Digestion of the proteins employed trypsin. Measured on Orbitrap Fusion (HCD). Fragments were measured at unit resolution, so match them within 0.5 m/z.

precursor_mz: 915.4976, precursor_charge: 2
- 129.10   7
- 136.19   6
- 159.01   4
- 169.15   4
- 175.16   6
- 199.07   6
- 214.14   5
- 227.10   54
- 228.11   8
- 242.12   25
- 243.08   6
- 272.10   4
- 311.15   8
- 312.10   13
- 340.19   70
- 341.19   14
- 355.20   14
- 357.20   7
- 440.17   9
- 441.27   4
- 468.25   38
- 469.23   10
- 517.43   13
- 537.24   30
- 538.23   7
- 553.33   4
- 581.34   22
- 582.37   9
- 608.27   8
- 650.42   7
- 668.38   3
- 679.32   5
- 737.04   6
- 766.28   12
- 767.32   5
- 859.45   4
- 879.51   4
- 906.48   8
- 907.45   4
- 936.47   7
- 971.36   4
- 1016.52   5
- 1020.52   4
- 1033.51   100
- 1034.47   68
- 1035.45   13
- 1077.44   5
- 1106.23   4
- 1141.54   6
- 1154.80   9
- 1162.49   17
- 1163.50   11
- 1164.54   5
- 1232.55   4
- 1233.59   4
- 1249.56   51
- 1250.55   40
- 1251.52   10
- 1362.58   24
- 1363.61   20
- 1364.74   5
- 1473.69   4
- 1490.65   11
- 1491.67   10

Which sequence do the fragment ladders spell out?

With a charge of 2+, the precursor at m/z 915.4976 amounts to 1828.981 Da as a neutral molecule.

y-ion ladder, read starting at the C-terminus, from H2O plus a proton (19.018):
y1 175.16: +156.14 = R
y3 440.17: +265.01 = possibly H + K/Q (order not shown)
y4 537.24: +97.07 = P
y5 608.27: +71.03 = A
y6 679.32: +71.05 = A
y7 766.28: +86.96 = S
y8 879.51: +113.23 = L/I
y9 936.47: +56.96 = G
y10 1033.51: +97.04 = P
y11 1162.49: +128.98 = E
y12 1249.56: +87.07 = S
y13 1362.58: +113.02 = L/I
y14 1490.65: +128.07 = K/Q
Interval from the last y ion to the full peptide (MH+): 339.34 = a gap, not read here

b ladder, starting at 1.007 for a proton, read from the N-terminus:
b2 227.10: +226.09 = possibly E + P, or L/I + L/I (order not shown)
b3 340.19: +113.09 = L/I
b4 468.25: +128.06 = K/Q
b5 581.34: +113.09 = L/I
b6 668.38: +87.04 = S

The steps fix (226.09 Da)L(K/Q)LSEPGLSAAP(265.01 Da)R, where a mass stands for residues that they leave open. L stands for leucine or isoleucine, which have the same mass.

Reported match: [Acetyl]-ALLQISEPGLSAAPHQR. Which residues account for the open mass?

- [Acetyl]-AL: calculated 226.132, observed 226.09
- HQ: calculated 265.117, observed 265.01
The whole peptide comes to 1828.980 Da, against 1828.981 measured.

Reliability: 0.99
Assignments:
175.16 → y1
440.17 → y3
537.24 → y4
608.27 → y5
679.32 → y6
766.28 → y7
879.51 → y8
936.47 → y9
1033.51 → y10
517.43 → y10++
1162.49 → y11
1249.56 → y12
1362.58 → y13
1490.65 → y14
227.10 → b2
340.19 → b3
468.25 → b4
581.34 → b5
668.38 → b6
1016.52 → y10-NH3
1232.55 → y12-NH3
1473.69 → y14-NH3
650.42 → b6-H2O
199.07 → a2
312.10 → a3
553.33 → a5
906.48 → precursor-H2O++
441.27 → y3 M+1
469.23 → b4 M+1
538.23 → y4 M+1
582.37 → b5 M+1
767.32 → y7 M+1
1034.47 → y10 M+1
1163.50 → y11 M+1
1250.55 → y12 M+1
1363.61 → y13 M+1
1491.67 → y14 M+1